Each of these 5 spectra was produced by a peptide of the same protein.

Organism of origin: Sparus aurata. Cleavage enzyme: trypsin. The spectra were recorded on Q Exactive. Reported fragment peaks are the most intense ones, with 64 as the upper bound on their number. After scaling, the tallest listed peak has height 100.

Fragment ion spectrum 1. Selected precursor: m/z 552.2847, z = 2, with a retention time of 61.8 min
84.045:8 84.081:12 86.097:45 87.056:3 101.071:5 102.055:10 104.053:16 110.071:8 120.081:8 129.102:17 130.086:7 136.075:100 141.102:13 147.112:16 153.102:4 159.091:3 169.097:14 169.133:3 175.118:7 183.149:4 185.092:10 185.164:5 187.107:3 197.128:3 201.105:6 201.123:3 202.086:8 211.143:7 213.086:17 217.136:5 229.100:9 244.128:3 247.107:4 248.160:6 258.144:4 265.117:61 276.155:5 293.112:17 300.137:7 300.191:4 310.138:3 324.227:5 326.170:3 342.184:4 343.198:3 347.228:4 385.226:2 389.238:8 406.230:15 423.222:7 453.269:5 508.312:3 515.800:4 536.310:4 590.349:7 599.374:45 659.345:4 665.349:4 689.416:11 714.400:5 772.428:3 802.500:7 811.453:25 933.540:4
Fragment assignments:
147.11	y1
276.16	y2
389.24	y3
599.37	y5
300.19	y5²⁺
714.40	y6
811.45	y7
406.23	y7²⁺
293.11	b2
129.10	y1-H2O
130.09	y1-NH3
258.14	y2-H2O
265.12	a2
183.15	internal-PL-CO
185.09	internal-PD-CO
211.14	internal-PL
213.09	internal-PD
310.14	internal-PDP
324.23	internal-PLL
326.17	internal-DPL
423.22	internal-PDPL
453.27	internal-PLLE
536.31	internal-PDPLL
665.35	internal-PDPLLE
84.05	imm. E-H2O
84.08	imm. K-NH3
86.10	imm. L/I
102.06	imm. E
136.08	imm. Y
Peptide: YEPDPLLEK
Chance of being right: 99%
Probably co-isolated: APMIVSGVVTK [z=2] - b2 169.10, y2 248.16, b3 300.14, y3 347.23, y6 590.35, y7 689.42, y8 802.50, y9 933.54

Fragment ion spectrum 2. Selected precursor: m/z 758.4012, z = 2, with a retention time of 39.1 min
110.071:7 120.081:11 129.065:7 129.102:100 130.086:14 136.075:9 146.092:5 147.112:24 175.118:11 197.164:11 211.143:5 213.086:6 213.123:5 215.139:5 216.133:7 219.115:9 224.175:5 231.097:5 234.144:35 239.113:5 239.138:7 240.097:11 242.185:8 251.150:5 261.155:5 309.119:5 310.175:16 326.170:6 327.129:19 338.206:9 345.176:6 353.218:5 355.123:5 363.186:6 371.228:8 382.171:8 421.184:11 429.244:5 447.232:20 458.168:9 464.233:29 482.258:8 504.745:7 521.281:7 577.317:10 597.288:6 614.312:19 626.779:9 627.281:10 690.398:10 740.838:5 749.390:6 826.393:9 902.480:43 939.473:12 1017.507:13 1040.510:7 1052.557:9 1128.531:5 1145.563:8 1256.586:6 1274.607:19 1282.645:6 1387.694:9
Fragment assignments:
147.11	y1
234.14	y2
363.19	y3
464.23	y4
577.32	y5
690.40	y6
902.48	y8
1017.51	y9
1145.56	y10
1274.61	y11
1387.69	y12
242.19	b2
371.23	b3
614.31	b5
826.39	b7
939.47	b8
1052.56	b9
1282.65	b11
129.10	y1-H2O
130.09	y1-NH3
216.13	y2-H2O
345.18	y3-H2O
1128.53	y10-NH3
1256.59	y11-H2O
224.18	b2-H2O
353.22	b3-H2O
482.26	b4-NH3
597.29	b5-NH3
749.39	parent-H2O²⁺
213.09	internal-DP
215.14	internal-IT
231.10	internal-TE
326.17	internal-PDL
Peptide: KIEQDPDLITESK
Chance of being right: 99%

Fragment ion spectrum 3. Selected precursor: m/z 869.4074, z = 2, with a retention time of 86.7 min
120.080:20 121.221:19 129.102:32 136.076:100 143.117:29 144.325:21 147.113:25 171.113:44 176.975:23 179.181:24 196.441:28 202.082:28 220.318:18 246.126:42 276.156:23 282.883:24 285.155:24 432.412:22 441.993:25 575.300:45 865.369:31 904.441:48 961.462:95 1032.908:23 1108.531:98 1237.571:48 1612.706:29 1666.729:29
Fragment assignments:
147.11	y1
276.16	y2
575.30	y5
904.44	y8
961.46	y9
1108.53	y10
1237.57	y11
171.11	b2
285.16	b3
129.10	y1-H2O
143.12	a2
202.08	internal-NS
120.08	imm. F
Peptide: AVNSEEFGPTMADLEK
Chance of being right: 99%

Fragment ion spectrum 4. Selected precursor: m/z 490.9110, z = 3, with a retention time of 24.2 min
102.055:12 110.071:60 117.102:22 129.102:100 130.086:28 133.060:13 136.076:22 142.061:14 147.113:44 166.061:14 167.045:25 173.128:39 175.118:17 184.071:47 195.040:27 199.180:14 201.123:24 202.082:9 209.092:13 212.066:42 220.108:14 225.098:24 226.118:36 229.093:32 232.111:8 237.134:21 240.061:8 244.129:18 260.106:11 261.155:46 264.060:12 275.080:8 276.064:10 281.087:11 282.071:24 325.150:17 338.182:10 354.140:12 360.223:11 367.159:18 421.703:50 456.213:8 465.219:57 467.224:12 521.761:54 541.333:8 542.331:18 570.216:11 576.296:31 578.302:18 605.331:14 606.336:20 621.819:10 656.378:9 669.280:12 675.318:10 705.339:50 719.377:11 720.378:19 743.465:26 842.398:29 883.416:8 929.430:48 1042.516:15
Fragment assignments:
147.11	y1
261.16	y2
360.22	y3
576.30	y5
705.34	y6
842.40	y7
421.70	y7²⁺
929.43	y8
465.22	y8²⁺
1042.52	y9
521.76	y9²⁺
578.30	y10²⁺
621.82	y11²⁺
229.09	b2
129.10	y1-H2O
130.09	y1-NH3
244.13	y2-NH3
456.21	y8-H2O²⁺
212.07	b2-NH3
173.13	internal-SL-CO
184.07	internal-NS-H2O
201.12	internal-SL
202.08	internal-NS
225.10	internal-SH
338.18	internal-LSH
354.14	internal-SHE
467.22	internal-LSHE
102.06	imm. E
110.07	imm. H
Peptide: NNSLLSHESEVNK
Chance of being right: 99%

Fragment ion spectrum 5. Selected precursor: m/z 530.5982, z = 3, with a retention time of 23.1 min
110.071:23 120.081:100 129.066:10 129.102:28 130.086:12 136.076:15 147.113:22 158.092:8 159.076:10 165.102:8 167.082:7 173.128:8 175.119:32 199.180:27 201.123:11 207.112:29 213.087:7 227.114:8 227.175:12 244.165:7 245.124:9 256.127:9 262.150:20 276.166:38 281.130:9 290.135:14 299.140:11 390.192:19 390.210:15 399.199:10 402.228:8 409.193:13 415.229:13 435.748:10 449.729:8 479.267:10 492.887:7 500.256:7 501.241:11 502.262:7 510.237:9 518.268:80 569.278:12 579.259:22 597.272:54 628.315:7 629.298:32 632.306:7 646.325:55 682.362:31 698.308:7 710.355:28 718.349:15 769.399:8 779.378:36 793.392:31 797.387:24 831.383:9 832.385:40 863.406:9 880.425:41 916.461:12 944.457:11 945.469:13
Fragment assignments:
175.12	y1
262.15	y2
390.21	y3
518.27	y4
646.33	y5
793.39	y6
880.43	y7
409.19	b3
510.24	b4
597.27	b5
299.14	b5²⁺
710.36	b6
797.39	b7
399.20	b7²⁺
944.46	b8
158.09	y1-NH3
245.12	y2-NH3
500.26	y4-H2O
501.24	y4-NH3
628.32	y5-H2O
629.30	y5-NH3
863.41	y7-NH3
579.26	b5-H2O
290.14	b5-H2O²⁺
779.38	b7-H2O
390.19	b7-H2O²⁺
569.28	a5
682.36	a6
769.40	a7
916.46	a8
173.13	internal-SL-CO
201.12	internal-SL
110.07	imm. H
120.08	imm. F
945.47	b8 M+1
Peptide: RHDTSLSFQQQSR
Chance of being right: 99%

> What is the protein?
Envoplakin a (evpla, A0A671YGU6).